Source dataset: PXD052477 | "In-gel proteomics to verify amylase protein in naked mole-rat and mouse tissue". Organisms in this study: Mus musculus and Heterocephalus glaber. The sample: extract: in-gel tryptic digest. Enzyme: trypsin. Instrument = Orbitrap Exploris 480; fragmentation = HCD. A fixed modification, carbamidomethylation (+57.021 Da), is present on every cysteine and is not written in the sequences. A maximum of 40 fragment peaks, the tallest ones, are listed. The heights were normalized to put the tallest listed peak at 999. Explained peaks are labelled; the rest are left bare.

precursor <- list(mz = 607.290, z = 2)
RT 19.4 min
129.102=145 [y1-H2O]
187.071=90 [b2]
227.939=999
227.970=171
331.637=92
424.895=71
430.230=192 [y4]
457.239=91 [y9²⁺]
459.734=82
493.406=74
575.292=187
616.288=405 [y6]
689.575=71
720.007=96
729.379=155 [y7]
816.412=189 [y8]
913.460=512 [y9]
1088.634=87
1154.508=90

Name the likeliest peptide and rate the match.
ADNPSLGEGPEK
Confidence: confident
Other possibilities: -

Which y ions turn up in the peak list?
y4, y6, y7, y8 and y9.

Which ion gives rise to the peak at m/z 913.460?
m/z 913.460 = y9; the last 9 residues (PSLGEGPEK), charge 1+.

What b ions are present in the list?
b2.